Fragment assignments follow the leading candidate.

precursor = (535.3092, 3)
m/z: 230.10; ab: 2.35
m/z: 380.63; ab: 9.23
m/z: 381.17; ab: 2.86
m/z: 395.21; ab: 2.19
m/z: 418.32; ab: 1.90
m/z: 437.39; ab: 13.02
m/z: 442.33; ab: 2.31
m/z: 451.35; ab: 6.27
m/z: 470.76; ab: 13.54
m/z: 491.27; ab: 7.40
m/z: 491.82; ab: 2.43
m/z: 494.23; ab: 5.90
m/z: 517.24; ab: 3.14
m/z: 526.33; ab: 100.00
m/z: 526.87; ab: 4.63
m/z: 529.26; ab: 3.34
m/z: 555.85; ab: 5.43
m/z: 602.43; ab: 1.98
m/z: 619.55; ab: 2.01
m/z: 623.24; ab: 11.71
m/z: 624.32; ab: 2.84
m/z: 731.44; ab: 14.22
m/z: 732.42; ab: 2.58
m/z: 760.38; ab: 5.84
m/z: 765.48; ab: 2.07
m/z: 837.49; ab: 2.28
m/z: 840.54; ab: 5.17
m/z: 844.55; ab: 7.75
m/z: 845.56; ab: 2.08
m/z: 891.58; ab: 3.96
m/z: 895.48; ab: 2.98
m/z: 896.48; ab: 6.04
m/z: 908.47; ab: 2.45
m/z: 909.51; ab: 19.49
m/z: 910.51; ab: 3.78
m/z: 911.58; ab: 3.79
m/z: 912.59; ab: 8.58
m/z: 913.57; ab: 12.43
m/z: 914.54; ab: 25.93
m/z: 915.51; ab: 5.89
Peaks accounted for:
380.63  y6++
395.21  y3
418.32  b1
437.39  y7++
491.27  b6++
494.23  y4
555.85  b7++
602.43  b3
623.24  y5
624.32  y5 13C
731.44  b4
732.42  b4 13C
760.38  y6
844.55  b5
845.56  b5 13C
Best hit: (tmtpro)-LIAELHEVYGR (confidence 99%)
Elemental formula: C67[13C]7H119N17[15N]2O20; Calculated mass: 1602.9054 Da; Error: +0.2 ppm; Explained intensity: 28%; Bonds covered: 7 of 10; From protein: Uncharacterized protein (KY5_5994, A0A291QHD9); Protein positions: 179-189; Protein's organism: Streptomyces formicae; Neutral mass: 1602.906 Da; Residues the ladder does not order: I2-A3, Y9-R11

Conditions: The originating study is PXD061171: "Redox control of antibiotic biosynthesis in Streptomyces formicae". The sample is from Streptomyces formicae. Conditions of this sample: material: whole-cell biomass; medium: SFM agar; time: 5 days growth. The digest was prepared with trypsin. Spectra were recorded on Orbitrap Eclipse using CID fragmentation. The fragment scans are low resolution (about ±0.5 m/z).